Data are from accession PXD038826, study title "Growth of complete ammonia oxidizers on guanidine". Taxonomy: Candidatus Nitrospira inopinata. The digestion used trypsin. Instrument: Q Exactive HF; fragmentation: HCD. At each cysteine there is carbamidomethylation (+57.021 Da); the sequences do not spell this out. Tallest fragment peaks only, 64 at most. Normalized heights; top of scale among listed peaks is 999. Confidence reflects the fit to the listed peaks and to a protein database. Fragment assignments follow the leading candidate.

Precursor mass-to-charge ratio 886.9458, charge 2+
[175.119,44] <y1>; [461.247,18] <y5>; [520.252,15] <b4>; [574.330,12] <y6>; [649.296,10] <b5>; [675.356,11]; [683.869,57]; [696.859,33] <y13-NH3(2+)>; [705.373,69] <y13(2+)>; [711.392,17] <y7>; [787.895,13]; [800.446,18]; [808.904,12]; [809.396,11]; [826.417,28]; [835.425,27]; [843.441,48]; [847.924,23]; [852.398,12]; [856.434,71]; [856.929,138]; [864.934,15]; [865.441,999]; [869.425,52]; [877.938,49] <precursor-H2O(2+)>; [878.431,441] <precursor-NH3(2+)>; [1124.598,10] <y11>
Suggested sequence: FTDRENAGK(carb)HLSAGAR
Reliability: 35%
Also possible: something unlisted (confidence 65%)